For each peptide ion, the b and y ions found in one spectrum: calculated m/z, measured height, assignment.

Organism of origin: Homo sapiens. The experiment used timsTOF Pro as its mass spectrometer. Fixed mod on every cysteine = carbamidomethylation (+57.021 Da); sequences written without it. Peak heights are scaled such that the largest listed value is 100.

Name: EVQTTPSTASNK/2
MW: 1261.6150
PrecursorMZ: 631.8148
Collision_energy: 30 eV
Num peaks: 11
261.16 26 y2
348.19 33 y3
357.18 60 b3
419.22 61 y4
458.22 40 b4
520.27 29 y5
607.30 38 y6
704.36 100 y7
805.41 37 y8
906.45 28 y9
1034.51 19 y10

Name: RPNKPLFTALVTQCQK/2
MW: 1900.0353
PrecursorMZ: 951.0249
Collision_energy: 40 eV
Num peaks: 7
435.20 100 y3
496.30 100 b4
664.31 36 y5
1138.67 16 b10
1237.74 52 b11
1338.79 16 b12
1466.85 28 b13

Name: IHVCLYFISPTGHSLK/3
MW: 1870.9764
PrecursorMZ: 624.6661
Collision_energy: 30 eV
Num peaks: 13
370.21 83 y7^2
623.33 86 b5
625.33 100 y11^2
642.36 81 y6
694.86 53 b12^2
739.41 88 y7
786.40 25 b6
826.44 39 y8
933.47 47 b7
939.53 27 y9
1046.55 78 b8
1086.59 30 y10
1249.66 47 y11

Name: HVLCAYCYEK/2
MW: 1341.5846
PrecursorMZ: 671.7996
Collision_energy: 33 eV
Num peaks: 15
237.13 31 b2
276.16 55 y2
350.22 82 b3
439.22 45 y3
510.25 87 b4
581.29 71 b5
599.25 94 y4
762.31 74 y5
833.35 35 y6
904.38 31 b7
993.38 92 y7
1067.44 35 b8
1106.46 100 y8
1196.49 32 b9
1205.53 65 y9

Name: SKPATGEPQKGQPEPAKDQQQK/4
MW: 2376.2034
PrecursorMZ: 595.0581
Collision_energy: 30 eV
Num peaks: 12
275.17 58 y2
471.75 100 y8^2
536.28 23 y9^2
605.31 48 b12^2
671.34 39 b7
741.39 9 y13^2
774.41 34 y6
918.47 71 y16^2
942.50 45 y8
1033.02 31 y19^2
1168.60 29 y10
1353.68 26 y12

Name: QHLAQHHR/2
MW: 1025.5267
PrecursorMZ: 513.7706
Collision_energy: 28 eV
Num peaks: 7
379.21 8 b3
449.24 13 y3
450.25 10 b4
648.33 100 y5
761.42 54 y6
852.42 3 b7
898.48 8 y7

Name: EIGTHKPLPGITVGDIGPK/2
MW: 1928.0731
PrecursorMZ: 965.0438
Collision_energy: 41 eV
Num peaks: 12
244.17 40 y2
414.27 96 y4
538.26 40 b5
666.36 91 b6
876.49 35 b8
956.54 60 y10
1053.59 100 y11
1143.65 51 b11
1263.73 16 y13
1391.83 16 y14
1515.82 19 b15
1528.88 18 y15

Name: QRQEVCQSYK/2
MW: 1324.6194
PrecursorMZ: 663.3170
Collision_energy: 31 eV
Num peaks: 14
310.18 76 y2
397.21 86 y3
413.23 36 b3
525.27 36 y4
542.27 76 b4
641.34 97 b5
685.30 38 y5
784.37 86 y6
801.37 44 b6
913.41 14 y7
929.43 76 b7
1016.46 38 b8
1041.47 100 y8
1179.52 75 b9

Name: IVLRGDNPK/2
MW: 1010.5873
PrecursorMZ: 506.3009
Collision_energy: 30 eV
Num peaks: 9
244.17 100 y2
358.21 69 y3
482.34 69 b4
530.26 10 y5
654.39 98 b6
686.36 31 y6
768.44 50 b7
799.44 37 y7
898.51 43 y8

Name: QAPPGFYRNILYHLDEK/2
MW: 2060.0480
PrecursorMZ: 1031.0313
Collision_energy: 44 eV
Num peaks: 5
917.46 13 b8
917.47 12 y7
1030.56 38 y8
1031.51 100 b9
1144.60 62 y9